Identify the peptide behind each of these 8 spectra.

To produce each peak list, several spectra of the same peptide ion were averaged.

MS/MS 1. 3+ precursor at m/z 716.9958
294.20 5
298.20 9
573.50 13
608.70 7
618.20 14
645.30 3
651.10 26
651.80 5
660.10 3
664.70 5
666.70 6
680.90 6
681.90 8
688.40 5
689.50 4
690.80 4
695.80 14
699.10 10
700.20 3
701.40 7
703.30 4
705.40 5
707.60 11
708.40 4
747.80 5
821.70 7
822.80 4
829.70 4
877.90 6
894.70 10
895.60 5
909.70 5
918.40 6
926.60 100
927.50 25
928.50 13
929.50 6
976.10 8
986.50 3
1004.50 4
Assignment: TPVPIFYGEPDC[Carbamidomethyl]IHNDM[Oxidation]K, probability 0.99
Bond coverage: 6 of 17 | Taxon: Schizosaccharomyces pombe
Identified fragments: y2 = 294.20, b3 = 298.20, y9++ = 573.50, y15+++ = 618.20, y16+++ = 651.10, y12++ = 747.80, y14++ = 877.90, y15++ = 926.60, y16++ = 976.10, b9-H2O = 986.50, b9 = 1004.50

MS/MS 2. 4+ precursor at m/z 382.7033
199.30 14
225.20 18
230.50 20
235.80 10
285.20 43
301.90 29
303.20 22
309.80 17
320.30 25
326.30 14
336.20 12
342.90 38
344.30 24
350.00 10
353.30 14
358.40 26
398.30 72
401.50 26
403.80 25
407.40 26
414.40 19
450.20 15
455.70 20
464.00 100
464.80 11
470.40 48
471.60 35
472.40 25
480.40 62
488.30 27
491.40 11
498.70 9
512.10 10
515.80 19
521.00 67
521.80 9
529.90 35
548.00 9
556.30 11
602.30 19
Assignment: YRPANLEDVVSHK, probability 0.99
Bond coverage: 8 of 12 | Taxon: Schizosaccharomyces pombe
Identified fragments: y5++ = 285.20, b5++ = 301.90, b2-NH3 = 303.20, b2 = 320.30, y6++ = 342.90, y3-H2O = 353.30, b6++ = 358.40, y7++ = 407.40, y8++ = 464.00, y4 = 470.40, b8++ = 480.40, b4 = 488.30, y9++ = 521.00, b9++ = 529.90, y10++ = 556.30, b5 = 602.30

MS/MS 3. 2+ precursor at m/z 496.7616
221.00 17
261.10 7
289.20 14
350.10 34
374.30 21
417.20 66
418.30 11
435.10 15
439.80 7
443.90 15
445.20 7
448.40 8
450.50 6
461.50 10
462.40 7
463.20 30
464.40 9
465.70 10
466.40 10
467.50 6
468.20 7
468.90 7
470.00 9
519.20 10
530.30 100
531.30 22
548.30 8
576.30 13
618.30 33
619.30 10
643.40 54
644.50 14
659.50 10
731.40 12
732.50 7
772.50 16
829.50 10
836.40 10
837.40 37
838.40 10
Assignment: YGEIIQNR, probability 0.99
Bond coverage: 6 of 7 | Taxon: Schizosaccharomyces pombe
Identified fragments: b2 = 221.00, y2 = 289.20, b3 = 350.10, y3 = 417.20, y3 iso1 = 418.30, b4-H2O = 445.20, b4 = 463.20, b4 iso1 = 464.40, y4 = 530.30, y4 iso1 = 531.30, a5 = 548.30, b5 = 576.30, y5 = 643.40, y5 iso1 = 644.50, y6 = 772.50, y7 = 829.50

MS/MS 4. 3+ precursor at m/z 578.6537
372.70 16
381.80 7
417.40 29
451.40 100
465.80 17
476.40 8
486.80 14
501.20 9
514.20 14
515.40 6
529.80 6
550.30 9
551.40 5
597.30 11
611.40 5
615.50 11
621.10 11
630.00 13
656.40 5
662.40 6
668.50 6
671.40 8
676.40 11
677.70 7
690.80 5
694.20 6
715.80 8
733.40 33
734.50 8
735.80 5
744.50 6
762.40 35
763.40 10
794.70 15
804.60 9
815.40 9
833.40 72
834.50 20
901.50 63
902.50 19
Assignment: TLSIEM[Oxidation]AAKNALKEAK, probability 0.90
Bond coverage: 3 of 15 | Taxon: Schizosaccharomyces pombe
Identified fragments: b8++ = 417.40, y8++ = 451.40, y9++ = 486.80, b7-H2O = 744.50, b7 = 762.40, b7 iso1 = 763.40, b15++ = 794.70, b8-H2O = 815.40, b8 = 833.40, b8 iso1 = 834.50, y8 = 901.50, y8 iso1 = 902.50

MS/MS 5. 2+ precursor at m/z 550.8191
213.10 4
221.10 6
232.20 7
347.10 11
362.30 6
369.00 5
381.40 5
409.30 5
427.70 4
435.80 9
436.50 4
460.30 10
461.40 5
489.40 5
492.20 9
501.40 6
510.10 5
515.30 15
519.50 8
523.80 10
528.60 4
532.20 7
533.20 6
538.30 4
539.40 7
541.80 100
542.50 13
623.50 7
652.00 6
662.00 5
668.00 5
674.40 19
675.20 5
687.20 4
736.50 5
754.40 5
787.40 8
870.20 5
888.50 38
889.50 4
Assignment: VLTLDVLDGR, probability 0.99
Bond coverage: 7 of 9 | Taxon: Schizosaccharomyces pombe
Identified fragments: b2 = 213.10, y2 = 232.20, y3 = 347.10, b4-H2O = 409.30, y8-H2O++ = 435.80, y4 = 460.30, y9++ = 501.40, p-H2O++ = 541.80, b6-H2O = 623.50, y6 = 674.40, b7-H2O = 736.50, b7 = 754.40, y7 = 787.40, y8 = 888.50, y8 iso1 = 889.50

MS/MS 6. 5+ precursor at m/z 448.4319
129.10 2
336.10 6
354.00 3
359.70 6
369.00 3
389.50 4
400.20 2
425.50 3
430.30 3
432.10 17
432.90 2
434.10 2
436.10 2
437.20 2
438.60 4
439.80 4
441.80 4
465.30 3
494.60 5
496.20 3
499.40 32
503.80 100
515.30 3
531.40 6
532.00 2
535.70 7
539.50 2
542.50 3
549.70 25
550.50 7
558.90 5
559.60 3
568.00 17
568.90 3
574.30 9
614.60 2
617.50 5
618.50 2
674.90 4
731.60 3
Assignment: VKPGHSFHDVEEVYVDKPR, probability 0.99
Bond coverage: 6 of 18 | Taxon: Schizosaccharomyces pombe
Identified fragments: y3 = 400.20, y4 = 515.30, y9++ = 568.00, y14+++ = 574.30, y11++ = 674.90, b13++ = 731.60

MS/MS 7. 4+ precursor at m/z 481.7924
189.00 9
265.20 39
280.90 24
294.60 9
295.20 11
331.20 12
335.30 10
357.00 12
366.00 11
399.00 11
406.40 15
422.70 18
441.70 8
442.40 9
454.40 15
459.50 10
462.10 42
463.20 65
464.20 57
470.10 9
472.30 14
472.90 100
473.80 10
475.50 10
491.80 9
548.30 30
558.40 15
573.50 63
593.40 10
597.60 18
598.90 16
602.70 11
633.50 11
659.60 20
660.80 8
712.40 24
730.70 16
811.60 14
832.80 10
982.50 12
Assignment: TSGLKPDAIVIVATVQALK, probability 0.99
Bond coverage: 9 of 18 | Taxon: Schizosaccharomyces pombe
Identified fragments: b2 = 189.00, y3 = 331.20, y7++ = 366.00, b9++ = 442.40, y4 = 459.50, y9++ = 472.30, b10++ = 491.80, b11++ = 548.30, y5 = 558.40, b13++ = 633.50, y6 = 659.60, y7-H2O = 712.40, y7 = 730.70, y8-H2O = 811.60, b10 = 982.50

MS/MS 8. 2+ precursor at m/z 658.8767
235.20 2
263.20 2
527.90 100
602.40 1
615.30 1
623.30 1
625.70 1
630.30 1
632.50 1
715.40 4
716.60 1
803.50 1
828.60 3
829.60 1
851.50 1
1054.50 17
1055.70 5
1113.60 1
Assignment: YVPEIGDLIIGK, probability 0.90
Bond coverage: 4 of 11 | Taxon: Schizosaccharomyces pombe
Identified fragments: a2 = 235.20, b2 = 263.20, y10++ = 527.90, y7 = 715.40, y7 iso1 = 716.60, y8 = 828.60, y8 iso1 = 829.60, y10 = 1054.50, y10 iso1 = 1055.70, b10 = 1113.60

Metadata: The biological source of the sample is Schizosaccharomyces pombe. Fragmentation was carried out by CID. Fragment tolerance: 0.5 m/z.